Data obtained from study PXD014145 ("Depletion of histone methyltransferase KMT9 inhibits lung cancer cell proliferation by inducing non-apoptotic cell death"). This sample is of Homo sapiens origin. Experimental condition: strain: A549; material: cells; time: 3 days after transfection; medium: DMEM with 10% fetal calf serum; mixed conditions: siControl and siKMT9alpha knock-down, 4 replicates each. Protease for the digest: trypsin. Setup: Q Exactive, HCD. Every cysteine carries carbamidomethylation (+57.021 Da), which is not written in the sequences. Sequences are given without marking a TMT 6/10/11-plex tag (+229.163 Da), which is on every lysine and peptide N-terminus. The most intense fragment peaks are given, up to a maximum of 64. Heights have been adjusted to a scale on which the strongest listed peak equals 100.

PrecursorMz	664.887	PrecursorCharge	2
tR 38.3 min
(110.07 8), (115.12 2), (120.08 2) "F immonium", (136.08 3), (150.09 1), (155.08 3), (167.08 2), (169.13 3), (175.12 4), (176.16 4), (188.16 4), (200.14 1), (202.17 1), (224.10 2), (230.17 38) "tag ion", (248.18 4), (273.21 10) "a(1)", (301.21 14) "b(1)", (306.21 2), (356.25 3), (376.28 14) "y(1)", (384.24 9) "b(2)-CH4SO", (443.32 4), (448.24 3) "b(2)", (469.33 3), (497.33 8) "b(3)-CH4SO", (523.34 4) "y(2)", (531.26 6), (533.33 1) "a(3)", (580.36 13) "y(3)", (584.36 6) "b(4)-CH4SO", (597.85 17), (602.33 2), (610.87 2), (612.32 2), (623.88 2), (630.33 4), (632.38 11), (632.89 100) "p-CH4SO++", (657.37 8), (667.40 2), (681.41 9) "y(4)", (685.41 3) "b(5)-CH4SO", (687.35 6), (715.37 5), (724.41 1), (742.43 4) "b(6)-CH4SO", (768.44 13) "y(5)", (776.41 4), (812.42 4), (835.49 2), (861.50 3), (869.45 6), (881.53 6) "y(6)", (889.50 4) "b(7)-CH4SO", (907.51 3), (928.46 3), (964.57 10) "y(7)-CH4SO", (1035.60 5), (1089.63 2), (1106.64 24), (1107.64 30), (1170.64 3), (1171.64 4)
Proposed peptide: AM(ox)LSTGFK, 99%
Chemical formula: C54[13C]8H103N11[15N]2O16S
Monoisotopic mass: 1327.7576 Da
Share of listed intensity explained: 56%
Cleavages seen: 7 of 7
Measured neutral mass: 1327.759 Da
Order taken from the database: none